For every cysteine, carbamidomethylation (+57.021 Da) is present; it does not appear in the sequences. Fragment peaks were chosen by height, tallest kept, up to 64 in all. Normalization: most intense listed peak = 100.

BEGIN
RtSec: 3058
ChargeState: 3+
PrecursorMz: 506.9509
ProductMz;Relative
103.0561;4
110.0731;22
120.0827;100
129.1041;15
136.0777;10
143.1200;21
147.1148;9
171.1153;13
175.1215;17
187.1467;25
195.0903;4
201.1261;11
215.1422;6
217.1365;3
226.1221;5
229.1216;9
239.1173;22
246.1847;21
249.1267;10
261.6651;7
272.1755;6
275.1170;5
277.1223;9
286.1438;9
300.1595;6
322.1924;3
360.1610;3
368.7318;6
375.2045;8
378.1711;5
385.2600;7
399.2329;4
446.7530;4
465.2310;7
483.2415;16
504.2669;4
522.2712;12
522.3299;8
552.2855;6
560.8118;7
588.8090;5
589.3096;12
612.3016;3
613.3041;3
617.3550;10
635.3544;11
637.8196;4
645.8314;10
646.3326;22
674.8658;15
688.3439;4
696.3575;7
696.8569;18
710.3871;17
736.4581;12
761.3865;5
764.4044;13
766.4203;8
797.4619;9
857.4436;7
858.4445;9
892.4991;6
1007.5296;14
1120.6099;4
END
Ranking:
1) VADLLDKEIFAER (secure, 99%)
Elemental formula: C68H111N17O22 | Monoisotopic mass: 1517.8090 Da | Share of listed intensity explained: 45% | Cleavages seen: 11 of 12 | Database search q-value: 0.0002 | From protein: Adenylosuccinate synthetase (purA, A0A2R8A4T9) | Protein's organism: Carnobacterium divergens | Observed mass: 1517.831 Da | Order not shown by the fragments: A11-E12
Ions assigned: 120.0827 is imm. F, 143.1200 is a2, 171.1153 is b2, 175.1215 is y1, 201.1261 is internal-DL-28, 229.1216 is internal-DL, 286.1438 is b3, 300.1595 is internal-ADL, 375.2045 is y3, 399.2329 is b4, 446.7530 is y7(2+), 504.2669 is y8(2+), 522.2712 is y4, 560.8118 is y9(2+), 617.3550 is y10(2+), 635.3544 is y5, 674.8658 is y11(2+), 710.3871 is y12(2+), 764.4044 is y6, 892.4991 is y7, 1007.5296 is y8, 1120.6099 is y9

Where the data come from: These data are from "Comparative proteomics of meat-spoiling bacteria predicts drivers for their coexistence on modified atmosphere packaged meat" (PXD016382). Sample details: material: bacterial cells; medium: meat simulation medium; time: exponential growth phase. Proteins were subjected to digestion with trypsin. Instrument = Q Exactive HF-X; fragmentation = HCD.